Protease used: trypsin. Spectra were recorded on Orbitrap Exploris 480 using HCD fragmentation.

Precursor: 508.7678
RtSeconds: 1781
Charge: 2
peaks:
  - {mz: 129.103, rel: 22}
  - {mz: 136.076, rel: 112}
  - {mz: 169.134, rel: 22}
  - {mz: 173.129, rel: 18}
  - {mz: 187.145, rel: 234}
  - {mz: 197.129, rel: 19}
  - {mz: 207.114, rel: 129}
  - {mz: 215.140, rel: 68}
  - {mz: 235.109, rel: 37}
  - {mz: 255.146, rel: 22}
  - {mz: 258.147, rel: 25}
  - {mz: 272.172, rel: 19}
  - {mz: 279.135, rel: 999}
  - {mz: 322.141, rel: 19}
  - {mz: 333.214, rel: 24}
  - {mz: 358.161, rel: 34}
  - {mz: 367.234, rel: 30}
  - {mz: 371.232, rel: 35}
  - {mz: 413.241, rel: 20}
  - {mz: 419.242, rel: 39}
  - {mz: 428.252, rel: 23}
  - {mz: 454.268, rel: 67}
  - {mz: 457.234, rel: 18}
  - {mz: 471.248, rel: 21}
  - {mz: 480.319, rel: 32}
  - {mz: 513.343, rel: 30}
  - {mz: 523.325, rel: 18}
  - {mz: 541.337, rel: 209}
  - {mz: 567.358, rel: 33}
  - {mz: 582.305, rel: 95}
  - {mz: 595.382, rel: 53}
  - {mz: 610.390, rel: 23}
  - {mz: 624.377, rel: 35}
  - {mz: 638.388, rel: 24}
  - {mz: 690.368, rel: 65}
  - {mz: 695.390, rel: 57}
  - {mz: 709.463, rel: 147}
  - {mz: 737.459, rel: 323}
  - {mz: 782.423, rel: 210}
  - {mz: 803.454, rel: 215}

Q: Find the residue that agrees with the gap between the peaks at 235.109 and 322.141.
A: gap=87.032; residue=serine (S); residue mass=87.032

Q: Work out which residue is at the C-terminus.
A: R, that is, arginine.

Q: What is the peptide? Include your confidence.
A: {"AYSLYFPR": "99%"}

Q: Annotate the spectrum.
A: 136.076 (Imm-Y), 207.114 (a2+), 235.109 (b2+), 255.146 (y2-NH3+), 272.172 (y2+), 322.141 (b3+), 419.242 (y3+), 582.305 (y4+), 695.390 (y5+), 782.423 (y6+)
Probable second peptide in the scan: KEIGLPVPY (2+), giving 258.147 (b2+), 279.135 (y2+), 371.232 (b3+), 428.252 (b4+), 541.337 (b5+), 638.388 (b6+), 737.459 (b7+)